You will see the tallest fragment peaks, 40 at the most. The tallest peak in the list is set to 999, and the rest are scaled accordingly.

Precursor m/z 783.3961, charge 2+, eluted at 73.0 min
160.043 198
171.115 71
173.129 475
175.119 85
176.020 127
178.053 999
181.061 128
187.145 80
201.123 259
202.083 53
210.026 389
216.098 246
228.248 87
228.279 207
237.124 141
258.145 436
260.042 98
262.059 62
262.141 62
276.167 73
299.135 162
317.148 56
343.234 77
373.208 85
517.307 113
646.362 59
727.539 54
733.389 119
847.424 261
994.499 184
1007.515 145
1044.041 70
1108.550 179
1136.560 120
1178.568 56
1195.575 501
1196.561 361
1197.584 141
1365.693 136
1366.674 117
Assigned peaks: y1 +R at 175.12 | y2 +T at 276.17 | y4 +QI at 517.31 | y5 +E at 646.36 | y6 +S at 733.39 | y7 +N at 847.42 | y8 +F at 994.50 | y9 +N at 1108.55 | y10 +S at 1195.58 | y12 +GI at 1365.69 | b2 +SI at 201.12 | b3 +G at 258.15 | a2 at 173.13
Candidates:
  SIGISNFNSEQITR (highly likely)
PTMs: none
Molecular formula: C66H108N20O24
Precursor error: -4.4 ppm
Neutral mass: 1564.778 Da

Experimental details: The biological source of the sample is Temnothorax nylanderi. The digest was prepared with trypsin. The instrument was Q Exactive HF, and the fragmentation method was HCD.